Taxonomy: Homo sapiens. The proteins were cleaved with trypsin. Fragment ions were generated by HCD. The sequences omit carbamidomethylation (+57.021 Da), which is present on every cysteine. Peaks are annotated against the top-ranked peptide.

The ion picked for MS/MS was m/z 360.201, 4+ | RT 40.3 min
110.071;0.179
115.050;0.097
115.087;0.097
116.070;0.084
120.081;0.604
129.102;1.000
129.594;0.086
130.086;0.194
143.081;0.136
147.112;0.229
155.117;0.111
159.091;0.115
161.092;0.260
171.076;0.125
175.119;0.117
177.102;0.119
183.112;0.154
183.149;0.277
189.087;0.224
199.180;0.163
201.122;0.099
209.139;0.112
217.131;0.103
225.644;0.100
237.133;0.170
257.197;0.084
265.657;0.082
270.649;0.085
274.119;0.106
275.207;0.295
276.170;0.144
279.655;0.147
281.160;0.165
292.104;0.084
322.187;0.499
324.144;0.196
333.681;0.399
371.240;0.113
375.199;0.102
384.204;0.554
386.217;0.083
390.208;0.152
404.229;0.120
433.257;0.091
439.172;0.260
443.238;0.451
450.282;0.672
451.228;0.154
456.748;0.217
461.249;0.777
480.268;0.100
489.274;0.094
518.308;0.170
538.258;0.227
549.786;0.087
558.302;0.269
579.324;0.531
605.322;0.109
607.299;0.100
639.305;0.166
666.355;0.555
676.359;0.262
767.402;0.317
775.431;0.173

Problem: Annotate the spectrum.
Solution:
  115.05 b2
  120.08 imm. F
  129.10 y1-H2O
  130.09 y1-NH3
  147.11 y1
  161.09 internal-TS-CO
  171.08 internal-TS-H2O
  189.09 internal-TS
  217.13 y3-NH3^2
  225.64 y3^2
  270.65 b6-H2O^2
  276.17 internal-FK
  279.66 b6^2
  281.16 y4-H2O^2
  333.68 y5^2
  375.20 y6-H2O^2
  384.20 y6^2
  390.21 b4
  404.23 internal-GFKA
  433.26 y3-NH3
  443.24 b5-H2O
  450.28 y3
  461.25 b5
  480.27 y8-H2O^2
  489.27 y8^2
  558.30 b6
  579.32 y4
  666.36 y5
  767.40 y6

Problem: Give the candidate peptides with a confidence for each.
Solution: GGFKAPITSEFRK
Match confidence: 0.99
Other contenders: nothing close

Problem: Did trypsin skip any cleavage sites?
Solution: Count: 2. Location: after K4 and R12.